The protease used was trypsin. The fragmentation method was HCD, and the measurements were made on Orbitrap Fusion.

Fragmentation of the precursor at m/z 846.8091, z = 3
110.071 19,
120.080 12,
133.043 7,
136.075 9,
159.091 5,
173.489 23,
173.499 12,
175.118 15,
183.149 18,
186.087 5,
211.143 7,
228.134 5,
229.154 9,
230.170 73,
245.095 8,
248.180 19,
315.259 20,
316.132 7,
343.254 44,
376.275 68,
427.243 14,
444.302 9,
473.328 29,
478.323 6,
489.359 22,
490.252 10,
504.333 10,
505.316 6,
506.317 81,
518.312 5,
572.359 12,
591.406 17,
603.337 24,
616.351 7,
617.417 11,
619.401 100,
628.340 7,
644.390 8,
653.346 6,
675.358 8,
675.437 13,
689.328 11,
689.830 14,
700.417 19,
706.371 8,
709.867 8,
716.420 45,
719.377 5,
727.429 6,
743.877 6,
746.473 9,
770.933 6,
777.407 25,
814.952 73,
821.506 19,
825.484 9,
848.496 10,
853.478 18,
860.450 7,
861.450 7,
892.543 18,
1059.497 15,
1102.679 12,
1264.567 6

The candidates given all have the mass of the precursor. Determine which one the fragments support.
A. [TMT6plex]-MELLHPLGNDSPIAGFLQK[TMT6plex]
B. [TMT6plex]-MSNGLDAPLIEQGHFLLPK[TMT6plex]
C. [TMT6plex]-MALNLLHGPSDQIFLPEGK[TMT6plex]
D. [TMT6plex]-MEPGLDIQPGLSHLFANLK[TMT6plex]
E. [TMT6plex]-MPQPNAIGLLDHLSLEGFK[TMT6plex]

Chosen: A ([TMT6plex]-MELLHPLGNDSPIAGFLQK[TMT6plex]). Match counts for b and y ions: 12 for A, 2 for B, 1 for C, 4 for D and 1 for E.

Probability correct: 0.99
Marked peaks:
- y1, 376.275
- y2, 504.333
- y3, 617.417
- y5, 821.506
- y6, 892.543
- y8, 1102.679
- b2, 490.252
- b3, 603.337
- b4, 716.420
- b5, 853.478
- b5++, 427.243
- b10++, 675.358
- y4-H2O, 746.473
- b11-H2O++, 709.867
- a5, 825.484
- Imm-H, 110.071
- Imm-F, 120.080
- intact tag, 230.170